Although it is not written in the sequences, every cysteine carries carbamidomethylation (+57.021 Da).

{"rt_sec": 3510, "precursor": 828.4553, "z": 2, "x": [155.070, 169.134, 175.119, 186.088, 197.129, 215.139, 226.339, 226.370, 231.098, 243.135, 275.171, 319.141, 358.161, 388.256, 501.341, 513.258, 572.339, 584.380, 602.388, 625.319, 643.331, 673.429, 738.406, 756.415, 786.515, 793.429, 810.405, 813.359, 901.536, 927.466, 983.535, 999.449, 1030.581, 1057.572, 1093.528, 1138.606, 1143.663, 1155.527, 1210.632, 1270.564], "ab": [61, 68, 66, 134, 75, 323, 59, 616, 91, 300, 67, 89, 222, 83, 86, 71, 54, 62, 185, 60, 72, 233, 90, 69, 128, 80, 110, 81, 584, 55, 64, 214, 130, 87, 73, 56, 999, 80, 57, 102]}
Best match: VVIIESVLCPSHFR, probability 60%
Measured neutral mass: 1654.896 Da
Ions assigned: {"175.119": "y1", "625.319": "y5-H2O", "643.331": "y5"}

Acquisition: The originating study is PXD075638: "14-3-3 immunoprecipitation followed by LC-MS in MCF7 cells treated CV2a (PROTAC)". Sample from Homo sapiens. Recorded for this sample: strain: MCF7; material: cells; extract: pan-14-3-3 immunoprecipitation. The digest was prepared with trypsin. Fragmentation by HCD; spectra measured on Orbitrap Exploris 480.